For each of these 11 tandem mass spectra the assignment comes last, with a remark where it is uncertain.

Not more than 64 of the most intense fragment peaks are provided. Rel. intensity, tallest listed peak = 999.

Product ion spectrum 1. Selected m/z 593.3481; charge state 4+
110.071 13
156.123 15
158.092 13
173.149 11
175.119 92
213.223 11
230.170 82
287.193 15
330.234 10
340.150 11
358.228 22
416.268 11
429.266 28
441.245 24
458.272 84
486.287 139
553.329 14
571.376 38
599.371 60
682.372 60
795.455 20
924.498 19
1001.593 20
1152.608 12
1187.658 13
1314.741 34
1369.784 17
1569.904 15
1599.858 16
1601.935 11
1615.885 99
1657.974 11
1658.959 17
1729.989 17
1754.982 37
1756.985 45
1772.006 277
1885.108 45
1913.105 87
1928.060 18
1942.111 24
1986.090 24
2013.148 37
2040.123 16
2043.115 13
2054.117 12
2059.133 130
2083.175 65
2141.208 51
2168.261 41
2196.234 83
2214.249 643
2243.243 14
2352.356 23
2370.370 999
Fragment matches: y1 = 175.12; y3 = 416.27; y12 = 1772.01; y13 = 1885.11; y14 = 2013.15; b1 = 358.23; b2 = 486.29; b3 = 599.37; b13 = 2083.18; b14 = 2196.23; y1-NH3 = 158.09; y12-NH3 = 1754.98; a1 = 330.23; a3 = 571.38; a14 = 2168.26; parent = 2370.37; tag ion = 230.17
Plausible peptides:
1. [+229.1629]-QQLQESELQRK[+229.1629]QQLR (confidence 90%)
Molecular formula: C95[13C]8H178N30[15N]2O31; Error: +3.7 ppm; Precursor neutral mass: 2369.363 Da

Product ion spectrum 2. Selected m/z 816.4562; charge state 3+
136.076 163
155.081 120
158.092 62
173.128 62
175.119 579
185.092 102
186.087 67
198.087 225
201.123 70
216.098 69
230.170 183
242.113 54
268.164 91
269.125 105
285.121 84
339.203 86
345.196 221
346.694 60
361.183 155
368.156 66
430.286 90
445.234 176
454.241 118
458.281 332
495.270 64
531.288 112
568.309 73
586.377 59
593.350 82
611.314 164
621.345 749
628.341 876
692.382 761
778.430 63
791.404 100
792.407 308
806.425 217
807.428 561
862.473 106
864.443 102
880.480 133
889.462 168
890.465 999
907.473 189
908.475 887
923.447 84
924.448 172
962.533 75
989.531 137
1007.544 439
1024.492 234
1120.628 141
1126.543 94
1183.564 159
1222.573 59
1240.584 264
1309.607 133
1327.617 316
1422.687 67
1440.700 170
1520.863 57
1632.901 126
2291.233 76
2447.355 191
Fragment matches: y1 = 175.12; y7 = 862.47; y11 = 1520.86; b2 = 430.29; b4 = 586.38; y1-NH3 = 158.09; b14-NH3^2+ = 962.53; parent = 2447.36; tag ion = 230.17
Plausible peptides:
1. [+229.1629]-LSGVPEDATK[+229.1629]EEILNAFR (confidence 90%)
Molecular formula: C103[13C]8H181N25[15N]2O34; Error: -0.2 ppm; Precursor neutral mass: 2446.347 Da

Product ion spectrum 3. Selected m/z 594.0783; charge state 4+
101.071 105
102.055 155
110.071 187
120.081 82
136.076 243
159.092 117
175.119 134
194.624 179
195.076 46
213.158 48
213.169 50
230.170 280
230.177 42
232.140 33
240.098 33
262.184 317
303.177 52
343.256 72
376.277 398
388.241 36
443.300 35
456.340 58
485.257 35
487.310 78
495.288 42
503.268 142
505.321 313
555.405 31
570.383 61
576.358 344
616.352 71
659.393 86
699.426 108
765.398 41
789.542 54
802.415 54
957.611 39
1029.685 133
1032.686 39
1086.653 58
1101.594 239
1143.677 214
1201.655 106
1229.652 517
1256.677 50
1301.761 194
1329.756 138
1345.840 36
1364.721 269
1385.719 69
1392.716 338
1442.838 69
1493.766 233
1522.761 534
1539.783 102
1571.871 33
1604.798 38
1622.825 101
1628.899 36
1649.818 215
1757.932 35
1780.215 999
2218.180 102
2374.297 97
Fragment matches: y1 = 376.28; b2 = 388.24; b3 = 503.27; b4 = 616.35; b3-H2O = 485.26; Q immonium = 101.07; tag ion = 230.17
Plausible peptides:
1. [+229.1629]-SADLQTNGC[+57.0215]VTTARPVPK[+229.1629] (confidence 60%)
2. anything else (confidence 40%)
Precursor neutral mass: 2372.284 Da

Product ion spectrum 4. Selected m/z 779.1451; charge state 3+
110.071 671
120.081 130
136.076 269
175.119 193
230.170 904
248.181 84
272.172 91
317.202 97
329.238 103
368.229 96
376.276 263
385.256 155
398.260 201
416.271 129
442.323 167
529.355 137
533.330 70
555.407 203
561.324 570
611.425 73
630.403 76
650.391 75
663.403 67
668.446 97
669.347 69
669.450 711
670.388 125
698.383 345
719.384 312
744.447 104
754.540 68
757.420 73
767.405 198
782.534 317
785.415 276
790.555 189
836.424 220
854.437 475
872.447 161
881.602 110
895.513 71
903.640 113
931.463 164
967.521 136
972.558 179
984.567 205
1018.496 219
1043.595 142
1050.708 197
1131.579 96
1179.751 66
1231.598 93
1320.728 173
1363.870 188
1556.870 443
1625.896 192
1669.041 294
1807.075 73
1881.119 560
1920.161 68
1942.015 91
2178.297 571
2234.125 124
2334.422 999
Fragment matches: y1 = 376.28; y3 = 790.56; y4 = 903.64; y5 = 1050.71; y6 = 1179.75; y8 = 1363.87; y13 = 1807.08; y14 = 1920.16; b1 = 317.20; b2 = 416.27; b3 = 529.36; b4 = 630.40; b6 = 744.45; b8 = 972.56; b9 = 1043.60; b2-H2O = 398.26; F immonium = 120.08; tag ion = 230.17
Plausible peptides:
1. [+229.1629]-SVLTGGLDALEFIGK[+229.1629]K[+229.1629] (confidence 99%)
Molecular formula: C99[13C]12H186N21[15N]3O29; Error: +0.2 ppm; Precursor neutral mass: 2334.413 Da

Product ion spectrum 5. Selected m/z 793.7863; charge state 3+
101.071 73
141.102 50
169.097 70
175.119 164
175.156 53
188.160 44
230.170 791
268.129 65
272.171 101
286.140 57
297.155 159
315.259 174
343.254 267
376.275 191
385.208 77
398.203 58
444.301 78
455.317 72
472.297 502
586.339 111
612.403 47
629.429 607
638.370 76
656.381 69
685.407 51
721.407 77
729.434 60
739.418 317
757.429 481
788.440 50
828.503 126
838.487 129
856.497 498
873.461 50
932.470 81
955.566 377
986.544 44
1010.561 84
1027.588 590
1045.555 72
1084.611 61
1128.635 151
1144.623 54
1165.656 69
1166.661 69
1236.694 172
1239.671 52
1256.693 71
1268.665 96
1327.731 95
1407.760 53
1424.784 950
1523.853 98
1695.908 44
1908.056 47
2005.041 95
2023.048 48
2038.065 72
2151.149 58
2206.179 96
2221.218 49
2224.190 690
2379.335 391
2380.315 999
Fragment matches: y1 = 175.12; y2 = 272.17; y3 = 629.43; y6 = 1027.59; y7 = 1128.64; y8 = 1256.69; y9 = 1327.73; y10 = 1424.78; y11 = 1523.85; y15 = 1908.06; b1 = 343.25; b2 = 472.30; b4 = 656.38; b5 = 757.43; b6 = 856.50; b7 = 955.57; y3-NH3 = 612.40; y6-NH3 = 1010.56; y8-NH3 = 1239.67; y10-NH3 = 1407.76; b4-H2O = 638.37; b5-H2O = 739.42; b6-H2O = 838.49; a1 = 315.26; a2 = 444.30; a5 = 729.43; a6 = 828.50; parent = 2379.34; internal-PA-CO = 141.10; internal-PA = 169.10; internal-PST-H2O = 268.13; internal-PST = 286.14; internal-PAQ = 297.16; internal-PSTV = 385.21; internal-PAQT = 398.20; internal-K[+229.1629]P = 455.32; Q immonium = 101.07; tag ion = 230.17
Plausible peptides:
1. [+229.1629]-IEPSTVVPAQTPWDK[+229.1629]PR (confidence 99%)
Molecular formula: C103[13C]8H177N25[15N]2O30; Error: +0.3 ppm; Precursor neutral mass: 2378.337 Da

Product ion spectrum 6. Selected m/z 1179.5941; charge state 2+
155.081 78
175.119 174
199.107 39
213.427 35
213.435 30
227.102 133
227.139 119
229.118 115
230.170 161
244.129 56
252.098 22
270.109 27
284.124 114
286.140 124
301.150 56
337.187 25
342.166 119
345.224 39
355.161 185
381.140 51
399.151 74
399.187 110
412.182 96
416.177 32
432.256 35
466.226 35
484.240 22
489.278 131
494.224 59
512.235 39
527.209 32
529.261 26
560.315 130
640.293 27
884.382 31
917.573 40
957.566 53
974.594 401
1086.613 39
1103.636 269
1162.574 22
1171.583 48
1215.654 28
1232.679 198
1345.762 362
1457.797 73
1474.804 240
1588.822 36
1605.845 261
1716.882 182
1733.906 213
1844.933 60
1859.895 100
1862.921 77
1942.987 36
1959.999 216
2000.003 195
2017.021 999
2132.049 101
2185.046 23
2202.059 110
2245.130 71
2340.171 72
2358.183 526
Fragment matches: y1 = 175.12; y3 = 345.22; y4 = 432.26; y5 = 489.28; y6 = 560.32; y7 = 917.57; y8 = 974.59; y9 = 1103.64; y10 = 1232.68; y11 = 1345.76; y12 = 1474.80; y13 = 1605.85; y14 = 1733.91; y16 = 1960.00; y17 = 2017.02; y18 = 2132.05; y19 = 2245.13; b2 = 227.14; b3 = 342.17; b4 = 399.19; b8 = 884.38; y8-NH3 = 957.57; y9-NH3 = 1086.61; y10-NH3 = 1215.65; y13-NH3 = 1588.82; y14-NH3 = 1716.88; y15-H2O = 1844.93; y16-NH3 = 1942.99; y17-NH3 = 2000.00; parent = 2358.18; internal-GP = 155.08; internal-PE-CO = 199.11; internal-PE = 227.10; internal-LD = 229.12; internal-DGP = 270.11; internal-GPE = 284.12; internal-LDG = 286.14; internal-PEQ = 355.16; internal-DGPE = 399.15; internal-GPEQ = 412.18; tag ion = 230.17
Plausible peptides:
1. [+42.0106]-ALDGPEQMELEEGK[+229.1629]AGSGLR (confidence 99%)
Molecular formula: C96[13C]4H165N26[15N]O36S; Error: +0.0 ppm; Precursor neutral mass: 2357.174 Da

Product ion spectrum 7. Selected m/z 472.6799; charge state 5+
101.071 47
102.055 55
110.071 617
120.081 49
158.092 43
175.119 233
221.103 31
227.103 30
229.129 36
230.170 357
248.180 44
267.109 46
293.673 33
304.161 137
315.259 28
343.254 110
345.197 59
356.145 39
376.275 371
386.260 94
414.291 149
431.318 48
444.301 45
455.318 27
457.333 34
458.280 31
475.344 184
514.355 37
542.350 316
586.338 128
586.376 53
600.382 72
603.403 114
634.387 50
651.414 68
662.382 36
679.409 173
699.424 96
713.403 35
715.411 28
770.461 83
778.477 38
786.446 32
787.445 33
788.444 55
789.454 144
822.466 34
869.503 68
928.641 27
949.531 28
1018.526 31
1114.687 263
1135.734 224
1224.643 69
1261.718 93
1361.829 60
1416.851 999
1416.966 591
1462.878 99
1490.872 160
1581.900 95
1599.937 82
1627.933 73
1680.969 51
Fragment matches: y1 = 376.28; y2 = 475.34; y3 = 603.40; y5 = 869.50; y8 = 1224.64; y9 = 1581.90; y10 = 1680.97; b1 = 343.25; b2 = 414.29; b3 = 542.35; b4 = 679.41; b5 = 778.48; b6 = 1135.73; b8 = 1361.83; b9 = 1490.87; b10 = 1627.93; y2-H2O = 457.33; y3-NH3 = 586.38; b4-NH3 = 662.38; a1 = 315.26; a3 = 514.36; a4 = 651.41; a9 = 1462.88; a10 = 1599.94; internal-PE = 227.10; internal-EH = 267.11; internal-PEE = 356.15; internal-K[+229.1629]P = 455.32; internal-K[+229.1629]PEE = 713.40; Q immonium = 101.07; E immonium = 102.06; H immonium = 110.07; tag ion = 230.17
Plausible peptides:
1. [+229.1629]-LAQHVK[+229.1629]PEEHEQVK[+229.1629] (confidence 99%)
Molecular formula: C97[13C]12H178N25[15N]3O29; Error: +0.1 ppm; Precursor neutral mass: 2358.363 Da

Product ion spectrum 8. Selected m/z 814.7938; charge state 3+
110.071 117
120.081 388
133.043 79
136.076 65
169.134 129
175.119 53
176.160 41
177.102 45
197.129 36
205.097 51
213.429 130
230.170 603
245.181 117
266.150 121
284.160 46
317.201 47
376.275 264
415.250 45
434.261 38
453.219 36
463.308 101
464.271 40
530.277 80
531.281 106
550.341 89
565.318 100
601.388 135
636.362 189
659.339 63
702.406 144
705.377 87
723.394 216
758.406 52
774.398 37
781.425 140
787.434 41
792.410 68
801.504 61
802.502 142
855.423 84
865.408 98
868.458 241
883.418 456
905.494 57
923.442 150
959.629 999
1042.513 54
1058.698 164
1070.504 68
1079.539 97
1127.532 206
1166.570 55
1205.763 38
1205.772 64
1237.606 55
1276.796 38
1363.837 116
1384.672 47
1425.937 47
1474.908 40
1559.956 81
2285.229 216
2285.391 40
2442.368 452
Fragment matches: y1 = 376.28; y4 = 959.63; y5 = 1058.70; y6 = 1205.76; y7 = 1276.80; y8 = 1363.84; y10 = 1559.96; b1 = 317.20; b2 = 464.27; b3 = 565.32; b5 = 723.39; b6 = 883.42; b8 = 1079.54; b9 = 1166.57; b10 = 1237.61; b11 = 1384.67; b5-H2O = 705.38; b6-H2O = 865.41; a6 = 855.42; parent = 2442.37; internal-PV-CO = 169.13; internal-PV = 197.13; internal-PVS-H2O = 266.15; internal-PVS = 284.16; F immonium = 120.08; C(cam) immonium = 133.04; tag ion = 230.17
Plausible peptides:
1. [+229.1629]-SFTASC[+57.0215]PVSAFVPK[+229.1629]EK[+229.1629] (confidence 99%)
Molecular formula: C103[13C]12H183N22[15N]3O30S; Error: -0.1 ppm; Precursor neutral mass: 2441.360 Da

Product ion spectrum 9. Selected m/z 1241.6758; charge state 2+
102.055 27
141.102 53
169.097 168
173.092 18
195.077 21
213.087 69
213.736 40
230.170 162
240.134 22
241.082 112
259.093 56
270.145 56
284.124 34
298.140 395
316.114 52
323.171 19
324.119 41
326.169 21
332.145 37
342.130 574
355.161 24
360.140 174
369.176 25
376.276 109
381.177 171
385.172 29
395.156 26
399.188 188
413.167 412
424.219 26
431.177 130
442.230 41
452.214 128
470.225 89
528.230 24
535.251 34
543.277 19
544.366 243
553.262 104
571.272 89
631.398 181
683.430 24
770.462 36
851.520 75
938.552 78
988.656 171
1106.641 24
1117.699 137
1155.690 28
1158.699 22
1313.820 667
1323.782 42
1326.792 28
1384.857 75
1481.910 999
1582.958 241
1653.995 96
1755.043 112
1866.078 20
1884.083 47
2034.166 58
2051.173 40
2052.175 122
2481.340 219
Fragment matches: y1 = 376.28; y3 = 544.37; y4 = 631.40; y5 = 988.66; y6 = 1117.70; y8 = 1313.82; y9 = 1384.86; y10 = 1481.91; y11 = 1582.96; y12 = 1654.00; y13 = 1755.04; y14 = 1884.08; y16 = 2052.18; b2 = 259.09; b3 = 360.14; b4 = 431.18; b5 = 528.23; y14-H2O = 1866.08; y16-H2O = 2034.17; b2-H2O = 241.08; b3-H2O = 342.13; b4-H2O = 413.17; a1 = 102.06; a3 = 332.15; internal-AP-CO = 141.10; internal-AP = 169.10; internal-TA = 173.09; internal-APA = 240.13; internal-TAP = 270.15; internal-PAE = 298.14; internal-PVE = 326.17; internal-APAE = 369.18; internal-ETAP = 399.19; internal-PAETA = 470.23; internal-PAETAT = 571.27; internal-PVEK[+229.1629] = 683.43; internal-PVEK[+229.1629]S = 770.46; internal-PAPVEK[+229.1629] = 851.52; tag ion = 230.17
Plausible peptides:
1. [+42.0106]-SETAPAETATPAPVEK[+229.1629]SPAK[+229.1629] (confidence 99%)
Molecular formula: C103[13C]8H182N24[15N]2O37; Error: +0.1 ppm; Precursor neutral mass: 2481.337 Da

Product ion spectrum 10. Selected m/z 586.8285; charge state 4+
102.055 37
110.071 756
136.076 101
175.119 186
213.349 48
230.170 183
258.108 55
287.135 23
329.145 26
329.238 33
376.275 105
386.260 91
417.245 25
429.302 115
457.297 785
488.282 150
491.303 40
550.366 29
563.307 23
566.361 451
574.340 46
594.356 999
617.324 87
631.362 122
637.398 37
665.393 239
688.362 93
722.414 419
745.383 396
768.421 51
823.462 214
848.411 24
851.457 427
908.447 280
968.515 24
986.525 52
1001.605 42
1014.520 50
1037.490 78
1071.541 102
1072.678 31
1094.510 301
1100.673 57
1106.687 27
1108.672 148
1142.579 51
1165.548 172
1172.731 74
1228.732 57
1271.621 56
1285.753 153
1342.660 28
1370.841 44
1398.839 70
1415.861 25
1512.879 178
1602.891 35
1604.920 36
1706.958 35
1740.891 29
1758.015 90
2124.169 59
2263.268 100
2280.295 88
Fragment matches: y1 = 376.28; y2 = 491.30; b5 = 1001.61; b6 = 1100.67; b7 = 1228.73; b8 = 1285.75; b9 = 1398.84; b10 = 1512.88; b12 = 1706.96; y3-CH4SO = 574.34; y4-CH4SO = 631.36; y5-CH4SO = 768.42; a6 = 1072.68; a9 = 1370.84; E immonium = 102.06; H immonium = 110.07; tag ion = 230.17
Plausible peptides:
1. [+229.1629]-ELDK[+229.1629]GVQGLNHGM[+15.9949]DK[+229.1629] (confidence 99%)
Molecular formula: C92[13C]12H173N24[15N]3O31S; Error: +1.0 ppm; Precursor neutral mass: 2343.285 Da

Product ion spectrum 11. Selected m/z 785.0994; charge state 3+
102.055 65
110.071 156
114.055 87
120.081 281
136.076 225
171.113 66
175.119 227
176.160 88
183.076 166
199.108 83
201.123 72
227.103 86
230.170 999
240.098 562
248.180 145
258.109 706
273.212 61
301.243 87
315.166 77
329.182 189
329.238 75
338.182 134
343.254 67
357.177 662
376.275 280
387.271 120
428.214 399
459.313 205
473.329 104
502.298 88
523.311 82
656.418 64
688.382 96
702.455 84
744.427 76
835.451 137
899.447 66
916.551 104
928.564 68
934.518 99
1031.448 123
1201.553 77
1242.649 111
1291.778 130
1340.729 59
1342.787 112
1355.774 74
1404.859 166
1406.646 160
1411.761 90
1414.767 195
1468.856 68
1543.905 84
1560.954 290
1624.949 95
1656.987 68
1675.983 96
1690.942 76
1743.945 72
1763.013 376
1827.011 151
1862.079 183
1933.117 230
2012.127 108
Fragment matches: y1 = 376.28; y2 = 523.31; y5 = 899.45; y8 = 1468.86; y10 = 1624.95; y12 = 1827.01; b1 = 114.06; b3 = 258.11; b4 = 357.18; b5 = 428.21; b12 = 1355.77; y2-CH4SO = 459.31; y4-CH4SO = 688.38; y5-CH4SO = 835.45; y6-CH4SO = 934.52; y7-CH4SO = 1291.78; y8-CH4SO = 1404.86; y10-CH4SO = 1560.95; y11-CH4SO = 1675.98; y12-CH4SO = 1763.01; y13-CH4SO = 1862.08; y14-CH4SO = 1933.12; b2-H2O = 183.08; b3-H2O = 240.10; a4 = 329.18; internal-SGVA = 315.17; F immonium = 120.08; tag ion = 230.17
Plausible peptides:
1. [+42.0106]-ASGVAVSDGVIK[+229.1629]VFNDM[+15.9949]K[+229.1629] (confidence 99%)
Molecular formula: C98[13C]8H175N23[15N]2O32S; Error: -0.0 ppm; Precursor neutral mass: 2352.276 Da

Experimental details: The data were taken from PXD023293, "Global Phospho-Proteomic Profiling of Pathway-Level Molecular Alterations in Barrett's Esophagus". Sample from Homo sapiens. Cleavage enzyme: trypsin. Note that the instrument was Q Exactive HF-X. Where isotope peaks gave a fragment's charge, it was converted to its singly charged m/z.